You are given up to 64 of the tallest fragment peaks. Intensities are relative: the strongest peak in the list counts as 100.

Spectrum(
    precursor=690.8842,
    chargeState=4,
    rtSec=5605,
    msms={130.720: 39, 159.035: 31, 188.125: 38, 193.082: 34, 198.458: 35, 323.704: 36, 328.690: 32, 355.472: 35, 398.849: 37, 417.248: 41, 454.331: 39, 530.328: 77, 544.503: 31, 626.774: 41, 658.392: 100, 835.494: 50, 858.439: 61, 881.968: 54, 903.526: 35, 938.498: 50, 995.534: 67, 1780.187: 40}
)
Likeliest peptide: DSDLRISAPHLQRVSSINLQLLER
Confidence: 90%
Runners-up: none in contention
Formula: C118H202N38O38 | Precursor error: +1.3 ppm | Intensity explained: 43% | Bond coverage: 7 of 23 | Protein: DmX-like protein 2 isoform X1 (LOC113503468, A0A7E5WLM7) | Species: Trichoplusia ni | Order not shown by the fragments: D1-A8, H10-S16, I17-N18, L22-R24
Matched peaks:
y3 417.248
y4 530.328
y5 658.392
b8 858.439
b16^2 881.968
y15^2 903.526
b18^2 995.534

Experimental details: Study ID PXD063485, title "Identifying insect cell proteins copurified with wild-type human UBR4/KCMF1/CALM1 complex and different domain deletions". The sample analysed here came from Trichoplusia ni. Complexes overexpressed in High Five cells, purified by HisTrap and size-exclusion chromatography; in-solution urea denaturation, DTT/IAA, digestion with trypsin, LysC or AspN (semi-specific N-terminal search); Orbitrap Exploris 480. Recorded for this sample: strain: High Five cells; material: purified recombinant human UBR4/KCMF1/CALM1 complex with copurified insect proteins; extract: HisTrap affinity and size-exclusion purification. Enzyme: Asp-N. Which instrument and fragmentation? Orbitrap Exploris 480 and HCD.